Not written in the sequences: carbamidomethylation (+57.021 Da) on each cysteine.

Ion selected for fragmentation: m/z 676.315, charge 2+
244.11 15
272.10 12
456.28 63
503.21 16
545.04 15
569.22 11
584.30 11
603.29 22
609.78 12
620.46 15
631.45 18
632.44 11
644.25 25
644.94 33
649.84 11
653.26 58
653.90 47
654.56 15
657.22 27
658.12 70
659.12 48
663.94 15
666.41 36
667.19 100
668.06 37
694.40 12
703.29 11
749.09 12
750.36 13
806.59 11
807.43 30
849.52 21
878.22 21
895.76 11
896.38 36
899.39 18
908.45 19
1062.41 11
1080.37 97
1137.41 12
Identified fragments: no ion series assigned
Best hit: no confident match
Measured neutral mass: 1350.615 Da

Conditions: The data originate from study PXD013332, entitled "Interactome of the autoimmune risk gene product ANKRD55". Biological source: Homo sapiens. The study maps protein interaction partners of ANKRD55, the product of an autoimmune risk gene. FLAG-tagged ANKRD55 isoform 001 was overexpressed in HEK293 cells and immunoprecipitated from total protein extracts and sucrose-gradient-purified nuclear extracts. The immunoprecipitates were compared with mock immunoprecipitates from untransfected cells in three independent experiments, using spectral counting. Sample conditions: strain: HEK293; material: cells; genotype: overexpression of FLAG-ANKRD55 isoform 001; extract: nuclear extract, FLAG immunoprecipitate; method: nanoLC-MS/MS, LTQ Orbitrap XL, DDA CID. The digesting enzyme was trypsin. Fragmentation by CID. The fragment scans are low resolution (about ±0.5 m/z).